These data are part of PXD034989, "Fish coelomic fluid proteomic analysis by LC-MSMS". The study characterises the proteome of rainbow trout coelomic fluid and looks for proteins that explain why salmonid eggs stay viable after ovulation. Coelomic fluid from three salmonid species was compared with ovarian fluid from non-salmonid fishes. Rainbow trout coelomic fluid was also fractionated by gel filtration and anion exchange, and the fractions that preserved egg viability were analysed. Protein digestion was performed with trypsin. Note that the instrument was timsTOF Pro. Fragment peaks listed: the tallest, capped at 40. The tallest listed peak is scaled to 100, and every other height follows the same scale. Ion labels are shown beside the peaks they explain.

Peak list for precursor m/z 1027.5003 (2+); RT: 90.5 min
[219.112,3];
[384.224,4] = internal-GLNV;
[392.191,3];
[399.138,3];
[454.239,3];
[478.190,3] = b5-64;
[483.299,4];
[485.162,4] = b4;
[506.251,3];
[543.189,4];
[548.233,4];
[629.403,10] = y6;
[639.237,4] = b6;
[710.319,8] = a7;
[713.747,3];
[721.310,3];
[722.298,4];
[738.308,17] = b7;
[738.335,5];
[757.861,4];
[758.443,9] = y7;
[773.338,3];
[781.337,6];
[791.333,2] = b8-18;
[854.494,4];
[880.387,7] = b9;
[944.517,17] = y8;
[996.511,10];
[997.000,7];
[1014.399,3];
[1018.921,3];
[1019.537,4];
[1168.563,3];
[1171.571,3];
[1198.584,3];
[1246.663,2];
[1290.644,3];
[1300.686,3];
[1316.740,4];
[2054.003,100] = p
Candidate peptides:
1. YM(ox)SSGPVAAMVWEGLNVVK (highly likely, 90%)
Mods: oxidation on M2 | Elemental formula: C92H144N22O27S2 | Calculated monoisotopic mass: 2053.0013 Da | Mass error: -7.4 ppm | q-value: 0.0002 | Observed mass: 2052.986 Da